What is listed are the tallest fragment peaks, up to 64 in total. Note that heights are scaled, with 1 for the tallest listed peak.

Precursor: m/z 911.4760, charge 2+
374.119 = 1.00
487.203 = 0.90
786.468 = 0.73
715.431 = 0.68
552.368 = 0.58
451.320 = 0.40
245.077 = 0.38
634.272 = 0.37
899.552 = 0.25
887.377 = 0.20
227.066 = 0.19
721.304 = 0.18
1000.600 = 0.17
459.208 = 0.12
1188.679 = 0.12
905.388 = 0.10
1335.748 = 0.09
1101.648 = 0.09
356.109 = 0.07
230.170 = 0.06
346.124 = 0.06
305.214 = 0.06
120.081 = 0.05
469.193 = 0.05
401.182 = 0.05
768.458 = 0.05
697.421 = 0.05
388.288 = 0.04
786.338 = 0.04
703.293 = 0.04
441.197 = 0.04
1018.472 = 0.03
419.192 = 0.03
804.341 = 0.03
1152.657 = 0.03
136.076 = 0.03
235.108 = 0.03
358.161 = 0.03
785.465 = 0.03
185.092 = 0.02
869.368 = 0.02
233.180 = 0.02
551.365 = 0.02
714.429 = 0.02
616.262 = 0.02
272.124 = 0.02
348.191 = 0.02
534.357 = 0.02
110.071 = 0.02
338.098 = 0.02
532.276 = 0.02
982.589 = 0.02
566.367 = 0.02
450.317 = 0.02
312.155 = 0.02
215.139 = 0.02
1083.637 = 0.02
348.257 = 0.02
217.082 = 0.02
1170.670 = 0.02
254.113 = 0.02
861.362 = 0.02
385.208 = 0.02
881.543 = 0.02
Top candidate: (+42.01)-SDEIFSTTLAYTK(+304.21)
Conf.: 99%
Formula: C76[13C]7H129N15[15N]2O28; Explained intensity: 89%; Bonds covered: 11 of 12
Annotated peaks:
ion	m/z
y1	451.320
y2	552.368
y3	715.431
y4	786.468
y5	899.552
y6	1000.600
y7	1101.648
y8	1188.679
y9	1335.748
b2	245.077
b3	374.119
b4	487.203
b5	634.272
b6	721.304
y2-H2O	534.357
y3-H2O	697.421
y4-H2O	768.458
y5-H2O	881.543
y6-H2O	982.589
y7-H2O	1083.637
y8-H2O	1170.670
b2-H2O	227.066
b3-H2O	356.109
b4-H2O	469.193
b5-H2O	616.262
b6-H2O	703.293
b7-H2O	804.341
b8-H2O	905.388
b9-H2O	1018.472
a2	217.082
a3	346.124
a4	459.208
int. TL	215.139
int. FS	235.108
int. IFS	348.191
int. DEI	358.161
F immonium	120.081
Y immonium	136.076
cleaved tag	305.214

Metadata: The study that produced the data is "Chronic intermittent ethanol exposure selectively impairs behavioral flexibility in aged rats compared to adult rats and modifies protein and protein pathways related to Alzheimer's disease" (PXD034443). Species: Rattus norvegicus. Experimental condition: material: hippocampus; time: young adult (8 weeks old at start); tmt mix: ethanol gavage and water gavage rats; fraction: 21. The proteins were cleaved with trypsin. Spectra were acquired on Q Exactive HF.